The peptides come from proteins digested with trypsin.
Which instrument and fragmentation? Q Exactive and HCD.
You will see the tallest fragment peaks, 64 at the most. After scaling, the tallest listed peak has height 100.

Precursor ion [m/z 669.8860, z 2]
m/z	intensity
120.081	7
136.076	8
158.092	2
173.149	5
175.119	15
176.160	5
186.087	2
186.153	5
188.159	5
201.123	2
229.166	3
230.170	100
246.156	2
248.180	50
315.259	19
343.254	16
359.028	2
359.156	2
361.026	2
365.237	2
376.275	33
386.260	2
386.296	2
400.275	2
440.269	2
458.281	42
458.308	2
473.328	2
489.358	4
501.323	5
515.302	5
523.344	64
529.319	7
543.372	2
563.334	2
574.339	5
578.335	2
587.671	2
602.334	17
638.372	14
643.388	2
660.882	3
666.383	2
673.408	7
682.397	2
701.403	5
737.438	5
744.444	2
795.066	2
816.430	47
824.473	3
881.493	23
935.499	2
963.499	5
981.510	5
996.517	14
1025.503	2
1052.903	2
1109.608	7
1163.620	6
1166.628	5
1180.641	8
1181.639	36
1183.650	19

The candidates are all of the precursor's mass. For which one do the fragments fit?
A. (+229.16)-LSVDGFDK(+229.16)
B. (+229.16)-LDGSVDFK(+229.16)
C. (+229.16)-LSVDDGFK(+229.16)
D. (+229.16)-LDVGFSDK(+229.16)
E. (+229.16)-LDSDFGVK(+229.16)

B, that is, (+229.16)-LDGSVDFK(+229.16).

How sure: almost certain
Explained peaks: 376.275: y(1), 523.344: y(2), 638.372: y(3), 737.438: y(4), 824.473: y(5), 881.493: y(6), 996.517: y(7), 343.254: b(1), 458.281: b(2), 515.302: b(3), 602.334: b(4), 701.403: b(5), 816.430: b(6), 963.499: b(7), 440.269: b(2)-H2O, 315.259: a(1), 574.339: a(4), 673.408: a(5), 935.499: a(7), 660.882: prec-H2O 2+, 359.156: internal DGSV, 120.081: immonium F, 230.170: intact tag